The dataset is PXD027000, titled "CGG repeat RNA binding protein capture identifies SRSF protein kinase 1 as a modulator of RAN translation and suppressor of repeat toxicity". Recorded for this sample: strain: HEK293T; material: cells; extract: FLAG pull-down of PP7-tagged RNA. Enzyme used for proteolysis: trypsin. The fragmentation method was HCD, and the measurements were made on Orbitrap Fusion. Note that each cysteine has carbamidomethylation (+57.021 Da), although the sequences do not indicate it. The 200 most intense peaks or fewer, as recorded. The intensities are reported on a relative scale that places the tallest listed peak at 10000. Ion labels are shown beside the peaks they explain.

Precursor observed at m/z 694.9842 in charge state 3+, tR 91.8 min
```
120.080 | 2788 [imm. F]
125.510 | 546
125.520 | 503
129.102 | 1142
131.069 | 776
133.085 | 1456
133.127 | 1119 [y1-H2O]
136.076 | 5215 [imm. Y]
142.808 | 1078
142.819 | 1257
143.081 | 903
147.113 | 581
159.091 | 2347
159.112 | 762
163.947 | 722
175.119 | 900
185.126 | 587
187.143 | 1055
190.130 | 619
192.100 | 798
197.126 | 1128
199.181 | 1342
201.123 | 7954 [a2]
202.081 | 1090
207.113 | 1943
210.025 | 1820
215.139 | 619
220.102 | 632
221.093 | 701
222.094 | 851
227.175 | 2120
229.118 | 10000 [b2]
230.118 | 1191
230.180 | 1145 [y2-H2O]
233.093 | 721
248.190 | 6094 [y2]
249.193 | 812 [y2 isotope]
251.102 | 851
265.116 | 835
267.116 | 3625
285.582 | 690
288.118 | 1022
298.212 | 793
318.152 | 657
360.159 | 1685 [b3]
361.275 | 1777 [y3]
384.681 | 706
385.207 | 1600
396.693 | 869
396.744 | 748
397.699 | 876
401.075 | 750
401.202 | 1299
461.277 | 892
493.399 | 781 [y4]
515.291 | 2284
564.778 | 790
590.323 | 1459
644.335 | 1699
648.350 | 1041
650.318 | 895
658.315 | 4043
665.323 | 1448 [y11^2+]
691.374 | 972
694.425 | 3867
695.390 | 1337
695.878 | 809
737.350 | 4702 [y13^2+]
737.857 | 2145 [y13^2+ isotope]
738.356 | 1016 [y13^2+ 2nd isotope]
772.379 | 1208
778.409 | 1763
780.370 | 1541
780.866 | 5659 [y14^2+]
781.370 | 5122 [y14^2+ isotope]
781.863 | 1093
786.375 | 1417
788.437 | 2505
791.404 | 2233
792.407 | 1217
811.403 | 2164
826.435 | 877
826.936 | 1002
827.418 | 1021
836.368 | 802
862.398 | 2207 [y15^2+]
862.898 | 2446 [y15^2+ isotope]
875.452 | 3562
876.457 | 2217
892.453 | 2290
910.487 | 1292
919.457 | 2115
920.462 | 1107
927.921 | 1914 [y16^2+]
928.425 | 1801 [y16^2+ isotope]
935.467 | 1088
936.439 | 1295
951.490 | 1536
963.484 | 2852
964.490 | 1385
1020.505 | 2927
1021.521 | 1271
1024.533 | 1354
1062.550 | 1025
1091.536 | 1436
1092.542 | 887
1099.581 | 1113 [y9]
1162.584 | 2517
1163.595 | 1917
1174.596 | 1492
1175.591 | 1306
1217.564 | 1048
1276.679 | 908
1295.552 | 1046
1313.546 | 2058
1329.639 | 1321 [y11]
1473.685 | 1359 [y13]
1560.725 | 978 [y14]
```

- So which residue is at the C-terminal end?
  Lysine [K].

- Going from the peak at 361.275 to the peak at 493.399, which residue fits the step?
  The spacing comes out at 132.124. That corresponds to lysine (K) with a SILAC label, residue mass 132.120.

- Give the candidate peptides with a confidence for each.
  VEMYSGSDDDDDFNK[Label:2H(4)]LPK[Label:2H(4)] (almost certain, 99%)

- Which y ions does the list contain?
  y2, y3, y4, y9, y11, y13, y14, y15 and y16.